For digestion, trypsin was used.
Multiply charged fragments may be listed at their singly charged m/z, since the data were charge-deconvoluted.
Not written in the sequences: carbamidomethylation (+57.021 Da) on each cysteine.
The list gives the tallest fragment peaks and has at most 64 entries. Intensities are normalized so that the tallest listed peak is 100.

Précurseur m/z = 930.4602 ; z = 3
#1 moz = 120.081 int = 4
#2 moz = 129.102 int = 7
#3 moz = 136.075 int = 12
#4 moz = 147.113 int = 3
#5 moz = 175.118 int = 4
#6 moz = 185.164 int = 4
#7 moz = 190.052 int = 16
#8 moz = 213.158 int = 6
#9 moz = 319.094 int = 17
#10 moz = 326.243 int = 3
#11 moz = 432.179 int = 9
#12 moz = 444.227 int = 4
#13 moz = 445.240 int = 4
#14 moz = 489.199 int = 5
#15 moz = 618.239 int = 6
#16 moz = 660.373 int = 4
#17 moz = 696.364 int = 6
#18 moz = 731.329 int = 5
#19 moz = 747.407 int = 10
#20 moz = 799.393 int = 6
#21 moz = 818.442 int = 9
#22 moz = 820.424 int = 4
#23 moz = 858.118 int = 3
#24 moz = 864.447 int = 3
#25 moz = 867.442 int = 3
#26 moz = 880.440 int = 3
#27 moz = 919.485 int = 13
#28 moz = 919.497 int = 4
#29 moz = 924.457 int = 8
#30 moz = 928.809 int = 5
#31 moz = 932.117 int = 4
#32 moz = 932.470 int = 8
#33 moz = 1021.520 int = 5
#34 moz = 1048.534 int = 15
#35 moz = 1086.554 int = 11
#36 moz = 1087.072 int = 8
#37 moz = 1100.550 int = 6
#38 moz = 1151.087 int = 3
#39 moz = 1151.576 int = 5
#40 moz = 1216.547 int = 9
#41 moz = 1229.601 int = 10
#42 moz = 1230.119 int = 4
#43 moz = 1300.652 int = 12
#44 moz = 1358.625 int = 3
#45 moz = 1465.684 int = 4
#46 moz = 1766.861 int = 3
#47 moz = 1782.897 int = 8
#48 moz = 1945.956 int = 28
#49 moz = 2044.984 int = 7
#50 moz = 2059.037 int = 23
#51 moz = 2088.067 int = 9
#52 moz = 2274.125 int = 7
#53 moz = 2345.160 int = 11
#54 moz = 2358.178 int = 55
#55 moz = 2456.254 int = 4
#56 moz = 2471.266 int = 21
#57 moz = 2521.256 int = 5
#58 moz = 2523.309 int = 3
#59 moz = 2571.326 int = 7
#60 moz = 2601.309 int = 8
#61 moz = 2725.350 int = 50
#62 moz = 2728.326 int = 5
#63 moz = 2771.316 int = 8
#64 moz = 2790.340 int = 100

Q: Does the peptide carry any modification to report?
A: Yes, specifically acetylation on the N-terminus and oxidation on M1.

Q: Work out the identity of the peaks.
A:
136.075,immonium Y
175.118,y1
190.052,b1
319.094,b2
432.179,b3
489.199,b4
618.239,b5
660.373,y6
731.329,b6
747.407,y7
818.442,y8
867.442,y23(3+)
919.497,y9
924.457,precursor-H2O(3+)
1021.520,y18-NH3(2+)
1048.534,y10
1086.554,y19(2+)
1151.087,y20(2+)
1300.652,y23(2+)
1465.684,b12
1782.897,y16
1945.956,y17
2059.037,y18
2358.178,y21
2471.266,y22

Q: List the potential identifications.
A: (+42.01)-M(+15.99)ELGELLYNKSEYIETASGNKVSR - very high